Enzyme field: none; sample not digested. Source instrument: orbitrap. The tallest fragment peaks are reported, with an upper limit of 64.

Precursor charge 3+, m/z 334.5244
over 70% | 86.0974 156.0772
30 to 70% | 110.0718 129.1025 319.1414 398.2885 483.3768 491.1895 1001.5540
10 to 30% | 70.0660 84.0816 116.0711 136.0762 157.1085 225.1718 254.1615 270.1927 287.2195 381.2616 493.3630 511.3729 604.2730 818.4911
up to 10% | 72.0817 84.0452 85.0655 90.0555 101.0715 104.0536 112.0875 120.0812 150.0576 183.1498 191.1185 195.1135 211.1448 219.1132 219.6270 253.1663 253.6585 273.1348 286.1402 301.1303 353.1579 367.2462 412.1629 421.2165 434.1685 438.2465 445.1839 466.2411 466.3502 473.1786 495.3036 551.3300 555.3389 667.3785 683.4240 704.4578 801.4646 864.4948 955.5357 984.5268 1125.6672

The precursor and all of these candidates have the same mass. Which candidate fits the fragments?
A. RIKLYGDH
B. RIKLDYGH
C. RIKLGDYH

C. The counts of b and y ions that match are 6 for A, 6 for B and 9 for C.

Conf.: almost certain
Peak labels:
86.0974: imm(L/I)
156.0772: y1
398.2885: b3
483.3768: a4
110.0718: imm(H)
1001.5540: parent
491.1895: y4
319.1414: y2
84.0816: imm(K-NH3)
511.3729: b4
270.1927: b2
493.3630: b4-H2O
136.0762: imm(Y)
381.2616: b3-NH3
604.2730: y5
301.1303: y2-H2O
683.4240: b6
112.0875: imm(R-NH3)
434.1685: y3
473.1786: y4-H2O
253.1663: b2-NH3
286.1402: int. LGD